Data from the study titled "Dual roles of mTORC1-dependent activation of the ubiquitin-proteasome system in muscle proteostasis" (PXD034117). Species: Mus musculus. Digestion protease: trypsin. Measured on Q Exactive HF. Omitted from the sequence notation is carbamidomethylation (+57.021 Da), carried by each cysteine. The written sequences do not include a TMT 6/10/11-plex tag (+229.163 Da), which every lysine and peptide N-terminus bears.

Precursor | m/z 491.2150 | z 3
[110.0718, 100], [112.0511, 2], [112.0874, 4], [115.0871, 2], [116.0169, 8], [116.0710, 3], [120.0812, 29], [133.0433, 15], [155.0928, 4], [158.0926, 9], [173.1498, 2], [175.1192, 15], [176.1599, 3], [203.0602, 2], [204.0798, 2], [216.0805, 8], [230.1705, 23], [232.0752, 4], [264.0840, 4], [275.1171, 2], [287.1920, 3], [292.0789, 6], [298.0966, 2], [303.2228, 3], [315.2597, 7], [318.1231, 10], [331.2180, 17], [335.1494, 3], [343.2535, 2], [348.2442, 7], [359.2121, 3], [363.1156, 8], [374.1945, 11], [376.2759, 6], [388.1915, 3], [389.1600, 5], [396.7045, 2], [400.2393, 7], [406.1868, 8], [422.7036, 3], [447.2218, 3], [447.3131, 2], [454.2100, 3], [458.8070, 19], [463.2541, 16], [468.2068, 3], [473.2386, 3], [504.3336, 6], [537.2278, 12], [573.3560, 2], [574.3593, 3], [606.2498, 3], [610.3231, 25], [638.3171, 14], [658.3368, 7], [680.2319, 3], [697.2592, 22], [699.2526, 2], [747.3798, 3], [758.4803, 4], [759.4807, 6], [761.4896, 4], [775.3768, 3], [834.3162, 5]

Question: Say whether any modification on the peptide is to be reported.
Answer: The answer is no.

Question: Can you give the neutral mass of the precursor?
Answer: 1470.623 Da, which is the difference m/z − 1.00728 multiplied by 3.

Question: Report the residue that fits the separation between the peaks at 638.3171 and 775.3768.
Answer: The spacing comes out at 137.0597. That corresponds to histidine (H), residue mass 137.0589.

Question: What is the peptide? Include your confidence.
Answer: TCFHCMACR
Match confidence: 99%

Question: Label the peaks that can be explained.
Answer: y1 175.1192 | y2 335.1494 | y3 406.1868 | y4 537.2278 | y5 697.2592 | y6 834.3162 | b1 331.2180 | b3 638.3171 | b4 775.3768 | b4^2+ 388.1915 | b5^2+ 468.2068 | y1-NH3 158.0926 | y2-NH3 318.1231 | y3-NH3 389.1600 | y5-NH3 680.2319 | b2-H2O 473.2386 | a1 303.2228 | a2 463.2541 | a3 610.3231 | a4 747.3798 | internal-AC-CO 204.0798 | internal-AC 232.0752 | internal-CM-CO 264.0840 | internal-CM 292.0789 | internal-HC 298.0966 | internal-CMA 363.1156 | Imm-H 110.0718 | Imm-R-NH3 112.0874 | Imm-F 120.0812 | Imm-C(cam) 133.0433 | intact tag 230.1705

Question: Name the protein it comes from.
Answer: Cysteine and glycine-rich protein 3 (Csrp3, P50462), residues 33 to 41.

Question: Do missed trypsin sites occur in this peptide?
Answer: No.